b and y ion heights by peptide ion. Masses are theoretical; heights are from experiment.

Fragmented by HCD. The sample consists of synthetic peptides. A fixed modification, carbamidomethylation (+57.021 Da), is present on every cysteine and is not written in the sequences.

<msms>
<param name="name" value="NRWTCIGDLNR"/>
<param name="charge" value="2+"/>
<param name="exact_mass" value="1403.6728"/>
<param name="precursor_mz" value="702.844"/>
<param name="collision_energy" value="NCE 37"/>
<x>175.119 271.151 289.162 359.658 402.246 457.231 502.224 517.273 558.278 574.294 645.822 687.378 718.309 831.393 847.409 888.414 948.457 1003.441 1116.526 1134.536 1230.568</x>
<RelativeIntensity>579 289 72 22 999 38 20 42 92 298 41 176 155 68 209 79 422 999 80 396 114</RelativeIntensity>
<assignment>"y1" "b2" "y2" "b5^2+" "y3" "b3" "b8^2+" "y4" "b4" "y5" "y10^2+" "y6" "b5" "b6" "y7" "b7" "y8" "b8" "b9" "y9" "b10"</assignment>
</msms>

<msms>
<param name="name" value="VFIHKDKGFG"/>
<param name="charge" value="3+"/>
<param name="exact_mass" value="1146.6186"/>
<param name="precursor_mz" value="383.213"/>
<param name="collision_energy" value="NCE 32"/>
<x>223.108 247.144 280.129 394.706 408.224 451.248 523.251 524.782 651.346 788.405 901.489</x>
<RelativeIntensity>115 20 17 999 124 124 211 131 453 288 9</RelativeIntensity>
<assignment>"y2" "b2" "y3" "y7^2+" "y4" "y8^2+" "y5" "y9^2+" "y6" "y7" "y8"</assignment>
</msms>

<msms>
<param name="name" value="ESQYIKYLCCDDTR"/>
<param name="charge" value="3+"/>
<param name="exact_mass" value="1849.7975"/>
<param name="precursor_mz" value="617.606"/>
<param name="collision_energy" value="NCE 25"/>
<x>175.119 217.082 276.167 333.629 391.194 413.645 506.221 615.766 666.251 672.308 673.299 753.839 817.869 826.282 861.385 939.366 1102.429</x>
<RelativeIntensity>29 25 295 100 48 132 133 999 432 668 113 864 250 382 32 86 115</RelativeIntensity>
<assignment>"y1" "b2" "y2" "y5^2+" "y3" "y6^2+" "y4" "y9^2+" "y5" "y10^2+" "b10^2+" "y11^2+" "y12^2+" "y6" "y13^2+" "y7" "y8"</assignment>
</msms>

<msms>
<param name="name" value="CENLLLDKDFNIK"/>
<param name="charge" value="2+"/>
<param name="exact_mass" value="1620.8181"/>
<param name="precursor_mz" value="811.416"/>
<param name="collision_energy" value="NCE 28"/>
<x>147.113 260.197 290.081 404.123 517.208 521.308 609.858 630.292 636.335 666.880 738.364 764.430 858.403 879.457 992.541 1105.625 1218.709 1362.636 1475.720</x>
<RelativeIntensity>467 283 345 940 534 477 175 338 164 415 165 203 306 643 939 999 186 221 157</RelativeIntensity>
<assignment>"y1" "y2" "b2" "b3" "b4" "y4" "y10^2+" "b5" "y5" "y11^2+" "b12^2+" "y6" "b7" "y7" "y8" "y9" "y10" "b11" "b12"</assignment>
</msms>

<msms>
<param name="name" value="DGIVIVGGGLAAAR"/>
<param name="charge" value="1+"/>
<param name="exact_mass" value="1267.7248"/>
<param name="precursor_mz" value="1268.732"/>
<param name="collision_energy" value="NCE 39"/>
<x>173.056 175.119 246.156 286.140 385.208 388.230 498.292 501.314 558.336 597.361 615.357 654.382 672.379 711.404 768.425 771.447 884.531 983.600 1096.684 1153.705</x>
<RelativeIntensity>10 382 68 999 748 77 203 28 40 44 57 12 70 13 36 60 38 20 15 619</RelativeIntensity>
<assignment>"b2" "y1" "y2" "b3" "b4" "y4" "b5" "y5" "y6" "b6" "y7" "b7" "y8" "b8" "b9" "y9" "y10" "y11" "y12" "y13"</assignment>
</msms>

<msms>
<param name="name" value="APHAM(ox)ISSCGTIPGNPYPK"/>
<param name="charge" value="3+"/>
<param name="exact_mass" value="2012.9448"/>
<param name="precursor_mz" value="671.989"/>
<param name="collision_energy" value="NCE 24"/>
<x>147.113 169.097 244.166 362.676 386.703 443.245 486.207 504.282 514.718 524.229 565.242 618.325 621.784 637.313 675.346 724.345 772.399 811.377 819.387 885.483 885.901 923.435 971.407 986.531 1028.429 1043.552 1129.476 1242.561</x>
<RelativeIntensity>25 19 39 9 331 22 25 31 9 9 93 16 40 26 34 12 999 17 10 40 9 14 13 18 23 28 158 56</RelativeIntensity>
<assignment>"y1" "b2" "y2" "b7^2+" "y7^2+" "y8^2+" "b9^2+" "y4" "b10^2+" "b5" "b11^2+" "y5" "b12^2+" "b6" "y6" "b7" "y7" "b8" "y15^2+" "y8" "b17^2+" "y17^2+" "b9" "y9" "b10" "y10" "b11" "b12"</assignment>
</msms>

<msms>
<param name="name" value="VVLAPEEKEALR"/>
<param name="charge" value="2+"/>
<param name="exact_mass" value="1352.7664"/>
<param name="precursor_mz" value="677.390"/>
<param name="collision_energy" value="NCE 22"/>
<x>175.119 199.144 312.228 383.265 486.261 521.780 578.322 971.516 1042.553 1155.637</x>
<RelativeIntensity>233 228 559 407 470 439 636 999 342 357</RelativeIntensity>
<assignment>"y1" "b2" "b3" "b4" "y8^2+" "y9^2+" "y10^2+" "y8" "y9" "y10"</assignment>
</msms>